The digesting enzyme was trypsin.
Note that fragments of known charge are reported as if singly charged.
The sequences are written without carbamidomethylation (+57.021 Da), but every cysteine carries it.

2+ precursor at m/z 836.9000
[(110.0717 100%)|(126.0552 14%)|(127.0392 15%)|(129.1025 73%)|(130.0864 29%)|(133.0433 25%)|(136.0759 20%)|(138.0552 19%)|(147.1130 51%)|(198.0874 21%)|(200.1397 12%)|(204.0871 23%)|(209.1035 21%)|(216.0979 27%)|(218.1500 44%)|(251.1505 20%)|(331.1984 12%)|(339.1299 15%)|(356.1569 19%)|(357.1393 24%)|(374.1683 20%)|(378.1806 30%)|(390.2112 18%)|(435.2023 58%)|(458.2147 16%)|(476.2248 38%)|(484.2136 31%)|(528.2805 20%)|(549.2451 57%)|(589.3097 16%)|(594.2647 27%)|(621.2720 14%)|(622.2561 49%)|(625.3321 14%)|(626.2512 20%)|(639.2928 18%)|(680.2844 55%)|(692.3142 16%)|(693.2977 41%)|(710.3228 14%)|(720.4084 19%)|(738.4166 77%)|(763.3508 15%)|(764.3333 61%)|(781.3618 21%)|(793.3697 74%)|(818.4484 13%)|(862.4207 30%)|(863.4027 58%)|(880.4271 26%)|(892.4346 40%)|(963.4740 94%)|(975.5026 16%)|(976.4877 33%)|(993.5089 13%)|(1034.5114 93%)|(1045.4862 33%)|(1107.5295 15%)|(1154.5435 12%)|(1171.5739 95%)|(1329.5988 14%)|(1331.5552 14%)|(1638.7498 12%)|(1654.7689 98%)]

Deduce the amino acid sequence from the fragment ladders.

In neutral form, the 2+ precursor at m/z 836.9000 has a mass of 1671.785 Da.

y ladder as read from the C-terminus, with water plus a proton (19.018) as the base:
y1 147.1130: +128.0952 = K
y2 218.1500: +71.0370 = A
y3 378.1806: +160.0306 = C(+57.02)
y4 435.2023: +57.0217 = G
y5 549.2451: +114.0428 = N
y6 680.2844: +131.0393 = M
y7 793.3697: +113.0853 = L/I
y8 892.4346: +99.0649 = V
y9 963.4740: +71.0394 = A
y10 1034.5114: +71.0374 = A
y11 1171.5739: +137.0625 = H
Interval from the last y ion to the full peptide (MH+): 501.22 = a stretch of undetermined residues

Start at 1.007 (a proton) and follow the b series from the N-terminus:
b2 216.0979: +215.0906 = a gap that could be N + T, or Q + S
b4 374.1683: +158.0704 = a gap that could be A + S, or G + T
b(n) 710.3228: +336.1545 = a stretch of undetermined residues
b(n) 781.3618: +71.0390 = A
b(n) 880.4271: +99.0653 = V
b(n) 993.5089: +113.0818 = L/I

Across the two ladders, b 374.1683 to the complement of y 1171.5739: 128.06 = Q

That gives <gap 215.0906><gap 158.0704>QHAAVLMNGCAK; these steps do not settle the rest. L = Leu or Ile.

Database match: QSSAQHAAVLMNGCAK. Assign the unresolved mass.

215.0906 = QS (calculated 215.091)
158.0704 = SA (calculated 158.069)
The whole peptide comes to 1671.782 Da, against 1671.785 measured.

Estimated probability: 99%
Assignments:
immonium H: 110.07
y(1)-H2O: 129.10
y(1)-NH3: 130.09
immonium C(cam): 133.04
y(1): 147.11
b(2)-H2O: 198.09
y(2)-H2O: 200.14
internal HA: 209.10
b(2): 216.10
y(2): 218.15
b(4)-H2O: 356.16
b(4)-NH3: 357.14
b(4): 374.17
y(3): 378.18
y(4): 435.20
b(5)-H2O: 484.21
y(5): 549.25
b(6)-H2O: 621.27
b(6)-NH3: 622.26
y(6): 680.28
b(7)-H2O: 692.31
b(7)-NH3: 693.30
b(7): 710.32
b(8)-H2O: 763.35
b(8)-NH3: 764.33
b(8): 781.36
y(7): 793.37
b(9)-H2O: 862.42
b(9)-NH3: 863.40
b(9): 880.43
y(8): 892.43
y(9): 963.47
b(10)-H2O: 975.50
b(10)-NH3: 976.49
b(10): 993.51
y(10): 1034.51
b(11)-NH3: 1107.53
y(11)-NH3: 1154.54
y(11): 1171.57